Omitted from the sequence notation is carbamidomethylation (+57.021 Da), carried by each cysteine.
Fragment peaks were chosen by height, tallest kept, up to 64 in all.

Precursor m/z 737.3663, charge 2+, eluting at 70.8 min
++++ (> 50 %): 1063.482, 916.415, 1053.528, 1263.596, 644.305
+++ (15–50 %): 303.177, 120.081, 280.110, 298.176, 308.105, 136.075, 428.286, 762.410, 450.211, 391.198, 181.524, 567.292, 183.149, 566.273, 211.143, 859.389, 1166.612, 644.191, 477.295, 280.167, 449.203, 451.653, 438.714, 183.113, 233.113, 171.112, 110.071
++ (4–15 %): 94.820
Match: LPSLFGTNPEDQR, probability 0.90
Calculated monoisotopic mass: 1472.7260 Da | Precursor mass error: -5.4 ppm | Share of listed intensity explained: 48% | Cleavages seen: 7 of 12 | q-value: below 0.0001 | Source protein: H(+)-exporting diphosphatase (TGME49_248670, A0A125YR49) | Residues: 253-265 | Organism: Toxoplasma gondii | Measured neutral mass: 1472.718 Da
Interpreted peaks:
immonium F	120.081
a2	183.149
b2	211.143
b3-H2O	280.167
b3	298.176
y2	303.177
y5	644.305
y7	859.389
y8	916.415
y9	1063.482
y11	1263.596

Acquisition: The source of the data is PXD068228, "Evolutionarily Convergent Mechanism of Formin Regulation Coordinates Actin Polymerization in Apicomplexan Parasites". Sampled organism(s): Toxoplasma gondii ME49. Experimental condition: strain: ME49; extract: in-gel tryptic digest. For digestion, trypsin was used. Spectrometer: Orbitrap Eclipse.